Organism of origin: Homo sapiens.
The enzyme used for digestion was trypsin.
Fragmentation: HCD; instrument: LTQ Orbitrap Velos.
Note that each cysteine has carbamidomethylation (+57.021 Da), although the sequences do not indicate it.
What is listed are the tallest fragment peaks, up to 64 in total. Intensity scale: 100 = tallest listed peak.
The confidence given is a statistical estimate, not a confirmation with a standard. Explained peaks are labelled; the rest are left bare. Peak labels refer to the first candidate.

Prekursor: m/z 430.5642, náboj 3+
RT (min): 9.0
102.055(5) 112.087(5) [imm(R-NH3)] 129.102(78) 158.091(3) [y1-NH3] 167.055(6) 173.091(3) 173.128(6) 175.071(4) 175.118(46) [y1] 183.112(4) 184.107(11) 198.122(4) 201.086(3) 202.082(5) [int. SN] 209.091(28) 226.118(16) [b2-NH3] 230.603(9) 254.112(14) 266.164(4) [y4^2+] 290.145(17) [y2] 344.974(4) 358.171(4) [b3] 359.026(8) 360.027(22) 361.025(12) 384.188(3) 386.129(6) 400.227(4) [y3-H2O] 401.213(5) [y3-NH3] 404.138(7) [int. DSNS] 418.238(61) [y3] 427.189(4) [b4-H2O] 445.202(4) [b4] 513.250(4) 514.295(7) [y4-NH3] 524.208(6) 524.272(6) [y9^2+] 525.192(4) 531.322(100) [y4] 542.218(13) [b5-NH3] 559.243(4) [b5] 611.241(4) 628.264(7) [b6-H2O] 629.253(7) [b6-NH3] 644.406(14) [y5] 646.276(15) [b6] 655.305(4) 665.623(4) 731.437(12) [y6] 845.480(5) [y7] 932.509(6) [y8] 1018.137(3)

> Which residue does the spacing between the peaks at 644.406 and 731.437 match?
A residue mass of 87.032, that of serine (S), matches the observed gap of 87.031.

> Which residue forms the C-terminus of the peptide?
It is arginine (R).

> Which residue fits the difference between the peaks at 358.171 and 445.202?
The gap comes to 87.031. The residue that fits is serine (S), residue mass 87.032.

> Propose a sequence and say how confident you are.
NKDSNSIIKDR 98%

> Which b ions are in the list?
b3, b4, b5 and b6.

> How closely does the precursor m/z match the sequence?
m/z (calc) = 430.5651; error = -2.1 ppm.

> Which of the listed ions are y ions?
y1, y2, y3, y4, y5, y6, y7, y8 and y9.

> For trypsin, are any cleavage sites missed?
2, C-terminal to K2 and K9.